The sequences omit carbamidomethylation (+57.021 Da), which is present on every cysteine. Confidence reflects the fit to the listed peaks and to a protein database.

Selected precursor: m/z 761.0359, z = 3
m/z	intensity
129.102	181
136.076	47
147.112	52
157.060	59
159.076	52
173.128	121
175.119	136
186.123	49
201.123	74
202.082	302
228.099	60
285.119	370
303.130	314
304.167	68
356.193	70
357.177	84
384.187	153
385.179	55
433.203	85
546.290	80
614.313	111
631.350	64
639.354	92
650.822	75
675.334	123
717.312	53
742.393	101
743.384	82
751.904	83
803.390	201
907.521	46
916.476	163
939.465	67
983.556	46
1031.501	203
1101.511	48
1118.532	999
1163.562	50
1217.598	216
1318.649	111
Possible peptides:
1. ASSSAGTCLNWYLQKPGESPK [very likely]
Modifications: only the fixed ones | Chemical formula: C99H153N27O33S | Error: +0.6 ppm | Bonds covered: 5 of 20 | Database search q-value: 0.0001 | Precursor neutral mass: 2280.086 Da | Order taken from the database: A1-S2, S3-A5, G6-Y12, L13-K15, P16-P20
Annotated peaks:
y1 +K	147.112
y6	614.313
y9 +LQK	983.556
y16(2+)	939.465
b2 +AS	159.076
y1-18	129.102
b3-18	228.099
imm. Y	136.076

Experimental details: The sample is from Dicentrarchus labrax. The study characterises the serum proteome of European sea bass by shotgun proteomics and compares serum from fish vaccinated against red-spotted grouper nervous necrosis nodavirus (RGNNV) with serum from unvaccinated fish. The sample: material: blood serum. Digestion protease: trypsin. Run on Orbitrap Exploris 480.